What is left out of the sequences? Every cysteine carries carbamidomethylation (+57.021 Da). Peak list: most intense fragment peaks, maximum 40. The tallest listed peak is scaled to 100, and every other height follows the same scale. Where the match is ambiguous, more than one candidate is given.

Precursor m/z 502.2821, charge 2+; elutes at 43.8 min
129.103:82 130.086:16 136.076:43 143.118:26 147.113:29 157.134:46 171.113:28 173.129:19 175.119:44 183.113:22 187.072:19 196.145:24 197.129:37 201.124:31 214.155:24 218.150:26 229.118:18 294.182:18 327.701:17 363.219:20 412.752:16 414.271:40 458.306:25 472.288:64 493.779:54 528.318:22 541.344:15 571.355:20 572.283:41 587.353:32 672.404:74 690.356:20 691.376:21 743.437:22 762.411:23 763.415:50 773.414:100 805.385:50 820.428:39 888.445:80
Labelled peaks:
| m/z | ion |
|---|---|
| 147.11 | y1 +K |
| 218.15 | y2 +A |
| 414.27 | y4 +PV |
| 528.32 | y5 +N |
| 691.38 | y6 +Y |
| 762.41 | y7 +A |
| 129.10 | y1-H2O |
| 130.09 | y1-NH3 |
| 201.12 | y2-NH3 |
| 572.28 | b5-H2O |
| 214.16 | a2 |
| 136.08 | imm Y |
Top candidate: QLAYNPVAK 99%
Molecular formula: C46H74N12O13 | Theoretical neutral mass: 1002.5498 Da | Mass error: -0.2 ppm | Explained intensity: 28% | Bond coverage: 6 of 8 | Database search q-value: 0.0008 | Protein match: Dynein, axonemal, heavy chain 3, isoform D (Dnah3, Q9VZ77) | Position in protein: 1140-1148 | Measured neutral mass: 1002.550 Da
Further peaks fit a co-eluting peptide: LDGEEAVIR (2+), giving y1 175.12, b2 229.12, y4 458.31, y5 587.35, y7 773.41, y8 888.45

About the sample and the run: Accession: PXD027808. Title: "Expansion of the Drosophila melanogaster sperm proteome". Sample: Drosophila melanogaster. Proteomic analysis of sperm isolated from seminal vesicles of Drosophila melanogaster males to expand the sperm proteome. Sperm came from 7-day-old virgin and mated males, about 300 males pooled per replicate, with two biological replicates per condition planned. Experimental condition: strain: w1118; material: sperm from seminal vesicles; time: 7 days old; medium: cornmeal medium. Enzyme used for proteolysis: trypsin. Measurements were performed with Q Exactive as the instrument.